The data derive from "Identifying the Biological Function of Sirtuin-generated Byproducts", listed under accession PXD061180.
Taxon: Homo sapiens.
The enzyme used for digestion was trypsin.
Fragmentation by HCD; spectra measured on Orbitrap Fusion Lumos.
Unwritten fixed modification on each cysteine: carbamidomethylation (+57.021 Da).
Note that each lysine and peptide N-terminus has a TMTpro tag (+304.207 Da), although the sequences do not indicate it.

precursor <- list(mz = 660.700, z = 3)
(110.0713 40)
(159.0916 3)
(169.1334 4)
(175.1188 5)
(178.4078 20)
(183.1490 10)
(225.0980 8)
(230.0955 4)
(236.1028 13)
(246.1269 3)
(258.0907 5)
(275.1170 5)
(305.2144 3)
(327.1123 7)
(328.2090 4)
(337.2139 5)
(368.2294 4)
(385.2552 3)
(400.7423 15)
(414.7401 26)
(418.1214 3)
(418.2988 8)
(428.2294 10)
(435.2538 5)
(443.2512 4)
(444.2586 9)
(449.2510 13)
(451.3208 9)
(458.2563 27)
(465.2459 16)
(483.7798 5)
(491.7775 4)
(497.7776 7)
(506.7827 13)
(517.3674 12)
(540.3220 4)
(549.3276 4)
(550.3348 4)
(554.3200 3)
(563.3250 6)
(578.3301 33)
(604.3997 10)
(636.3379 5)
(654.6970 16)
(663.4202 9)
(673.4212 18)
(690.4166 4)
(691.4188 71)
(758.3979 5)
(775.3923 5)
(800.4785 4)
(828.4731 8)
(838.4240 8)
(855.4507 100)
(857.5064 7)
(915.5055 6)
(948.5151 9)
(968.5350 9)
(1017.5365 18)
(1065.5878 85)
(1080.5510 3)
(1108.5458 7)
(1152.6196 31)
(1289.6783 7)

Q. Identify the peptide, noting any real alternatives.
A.
1. CLLHSPIPVNCPIR (confidence 0.99)

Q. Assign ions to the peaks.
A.
855.4507 → y7
1065.5878 → y9
691.4188 → b3
110.0713 → Imm-H
578.3301 → b2
1152.6196 → y10
458.2563 → b5++
414.7401 → b4++
465.2459 → b1
654.6970 → p-H2O+++
449.2510 → b5-H2O++
506.7827 → b6++
428.2294 → y7++
968.5350 → y8
663.4202 → a3
828.4731 → b4
225.0980 → internal-HS
838.4240 → y7-NH3
1289.6783 → y11
497.7776 → b6-H2O++
915.5055 → b5
563.3250 → b7++
758.3979 → y6
258.0907 → internal-CP
175.1188 → y1
636.3379 → y11-H2O++
800.4785 → a4
550.3348 → a2
368.2294 → y3-NH3
230.0955 → internal-CP-CO
385.2552 → y3
554.3200 → b7-H2O++
305.2144 → tag ion

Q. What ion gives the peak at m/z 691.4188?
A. The peak at m/z 691.4188 comes from b3, that is, the first 3 residues (CLL), charge 1+.

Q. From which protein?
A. Palmitoyl-protein thioesterase ABHD10, mitochondrial (ABHD10, Q9NUJ1), residues 229 to 242.

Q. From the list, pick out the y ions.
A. y1, y3, y6, y7, y8, y9, y10 and y11.

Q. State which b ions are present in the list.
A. b1, b2, b3, b4, b5, b6 and b7.